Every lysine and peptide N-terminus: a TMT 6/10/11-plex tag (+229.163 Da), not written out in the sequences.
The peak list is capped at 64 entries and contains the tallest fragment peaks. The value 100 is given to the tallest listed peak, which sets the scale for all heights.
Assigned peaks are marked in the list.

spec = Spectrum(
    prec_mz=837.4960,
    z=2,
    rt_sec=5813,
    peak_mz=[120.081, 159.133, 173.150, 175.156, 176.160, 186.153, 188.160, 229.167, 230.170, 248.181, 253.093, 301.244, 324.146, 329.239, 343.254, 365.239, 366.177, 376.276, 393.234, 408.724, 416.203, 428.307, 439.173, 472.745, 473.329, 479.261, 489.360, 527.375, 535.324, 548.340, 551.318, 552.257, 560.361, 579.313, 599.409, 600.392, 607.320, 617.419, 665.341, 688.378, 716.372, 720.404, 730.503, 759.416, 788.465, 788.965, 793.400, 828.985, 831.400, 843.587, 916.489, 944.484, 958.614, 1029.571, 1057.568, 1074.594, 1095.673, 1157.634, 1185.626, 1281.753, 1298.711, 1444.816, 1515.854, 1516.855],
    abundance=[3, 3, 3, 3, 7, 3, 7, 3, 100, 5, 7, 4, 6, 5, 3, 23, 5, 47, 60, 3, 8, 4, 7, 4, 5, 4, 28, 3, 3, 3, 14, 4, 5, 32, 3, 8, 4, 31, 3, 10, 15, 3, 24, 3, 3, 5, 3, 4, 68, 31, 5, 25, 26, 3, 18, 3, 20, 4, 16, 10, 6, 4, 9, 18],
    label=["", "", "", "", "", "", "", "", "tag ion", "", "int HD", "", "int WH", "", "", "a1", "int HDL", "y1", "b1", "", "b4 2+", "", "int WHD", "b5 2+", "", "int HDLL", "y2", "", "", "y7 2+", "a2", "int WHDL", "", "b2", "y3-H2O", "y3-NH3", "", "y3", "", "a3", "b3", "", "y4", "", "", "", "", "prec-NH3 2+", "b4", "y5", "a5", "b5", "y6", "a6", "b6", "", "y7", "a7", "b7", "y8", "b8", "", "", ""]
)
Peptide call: YWHDLLQLK
How sure: high, 99%
Modified residues: only the fixed ones
Calculated mass: 1672.9707 Da
Precursor mass error: +4.1 ppm
Share of listed intensity explained: 84%
Bonds covered: 8 of 8
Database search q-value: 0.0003
Order taken from the database: none

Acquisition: Organism of origin: Drosophila melanogaster. Sample details: run type: fraction series; strain: w1118; material: thorax (skeletal muscle), male; mixed conditions: age 1 week and 8 weeks; fraction: 13. Protein digestion was performed with trypsin. For these measurements the instrument was Orbitrap Fusion and fragmentation was done by HCD.